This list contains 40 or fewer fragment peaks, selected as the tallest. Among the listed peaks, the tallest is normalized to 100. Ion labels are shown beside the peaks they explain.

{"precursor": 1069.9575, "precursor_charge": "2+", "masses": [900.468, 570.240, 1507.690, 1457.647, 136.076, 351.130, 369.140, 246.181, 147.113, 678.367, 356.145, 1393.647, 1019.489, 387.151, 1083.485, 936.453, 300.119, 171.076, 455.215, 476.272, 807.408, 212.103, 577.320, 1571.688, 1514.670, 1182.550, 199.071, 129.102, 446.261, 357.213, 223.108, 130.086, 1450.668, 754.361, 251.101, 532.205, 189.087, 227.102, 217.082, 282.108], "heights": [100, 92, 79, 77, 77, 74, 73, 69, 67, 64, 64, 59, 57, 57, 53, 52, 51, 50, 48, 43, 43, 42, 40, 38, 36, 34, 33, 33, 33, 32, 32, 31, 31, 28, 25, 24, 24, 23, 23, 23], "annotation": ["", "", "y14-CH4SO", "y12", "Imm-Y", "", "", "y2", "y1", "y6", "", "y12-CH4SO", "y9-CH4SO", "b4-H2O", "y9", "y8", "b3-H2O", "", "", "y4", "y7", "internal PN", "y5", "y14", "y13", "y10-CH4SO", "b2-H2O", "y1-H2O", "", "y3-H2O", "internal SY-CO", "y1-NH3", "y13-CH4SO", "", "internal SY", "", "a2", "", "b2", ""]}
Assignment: ESTSYGGPNYM(+15.99)EETTTEVK
Confidence in the match: high, 99%
Mods: oxidation on M11
Theoretical neutral mass: 2137.8998 Da
Mass error: +0.3 ppm
Neutral mass: 2137.900 Da

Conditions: Species in the dataset: Spodoptera frugiperda and Trichoplusia ni. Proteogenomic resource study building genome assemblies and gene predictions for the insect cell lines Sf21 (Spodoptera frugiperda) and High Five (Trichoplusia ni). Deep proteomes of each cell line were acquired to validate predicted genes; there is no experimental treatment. Recorded for this sample: strain: Sf21; material: cells; extract: tryptic peptides, high pH reversed-phase prefractionated; method: MaxQuant Andromeda peak list, HCD FTMS. Proteolysis: trypsin. Peaks come from MaxQuant's processed lists, in which most multiply charged fragments are given as 1+.